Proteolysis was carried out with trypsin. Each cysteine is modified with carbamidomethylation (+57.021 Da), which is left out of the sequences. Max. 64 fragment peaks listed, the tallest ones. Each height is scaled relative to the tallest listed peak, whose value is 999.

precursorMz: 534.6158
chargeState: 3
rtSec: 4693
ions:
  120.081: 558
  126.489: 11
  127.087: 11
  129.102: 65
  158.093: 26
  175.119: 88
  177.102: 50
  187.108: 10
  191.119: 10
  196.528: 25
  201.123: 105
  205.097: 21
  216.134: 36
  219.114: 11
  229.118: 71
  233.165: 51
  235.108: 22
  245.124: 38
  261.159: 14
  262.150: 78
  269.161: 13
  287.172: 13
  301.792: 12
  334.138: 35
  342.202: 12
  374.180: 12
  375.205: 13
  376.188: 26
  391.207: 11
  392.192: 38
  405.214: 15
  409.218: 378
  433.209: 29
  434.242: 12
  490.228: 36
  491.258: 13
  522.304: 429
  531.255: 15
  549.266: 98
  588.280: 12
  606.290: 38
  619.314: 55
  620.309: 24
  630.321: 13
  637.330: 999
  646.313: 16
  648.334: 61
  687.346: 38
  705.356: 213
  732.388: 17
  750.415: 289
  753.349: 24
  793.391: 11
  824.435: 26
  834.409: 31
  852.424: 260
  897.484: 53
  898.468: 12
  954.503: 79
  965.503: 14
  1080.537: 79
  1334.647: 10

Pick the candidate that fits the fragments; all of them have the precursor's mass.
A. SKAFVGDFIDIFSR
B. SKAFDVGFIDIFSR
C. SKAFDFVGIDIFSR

The answer is B. b and y ions with a match: 14 for A, 17 for B and 13 for C.

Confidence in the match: almost certain
Fragment assignments: 120.081 imm(F), 158.093 y(1)-NH3+, 175.119 y(1)+, 177.102 internal GF-CO, 191.119 internal AF-CO, 201.123 internal ID-CO, 205.097 internal GF, 216.134 b(2)+, 219.114 internal AF, 229.118 internal ID, 233.165 internal FI-CO, 235.108 internal FS, 245.124 y(2)-NH3+, 261.159 internal FI, 262.150 y(2)+, 269.161 b(3)-H2O+, 287.172 b(3)+, 334.138 internal AFD, 342.202 internal IDI, 376.188 internal FID, 391.207 y(3)-H2O+, 392.192 y(3)-NH3+, 409.218 y(3)+, 433.209 internal AFDV, 434.242 b(4)+, 522.304 y(4)+, 531.255 b(5)-H2O+, 549.266 b(5)+, 619.314 y(5)-H2O+, 620.309 y(5)-NH3+, 630.321 b(6)-H2O+, 637.330 y(5)+, 648.334 b(6)+, 687.346 b(7)-H2O+, 705.356 b(7)+, 750.415 y(6)+, 824.435 a(8)+, 834.409 b(8)-H2O+, 852.424 b(8)+, 897.484 y(7)+, 954.503 y(8)+, 965.503 b(9)+, 1080.537 b(10)+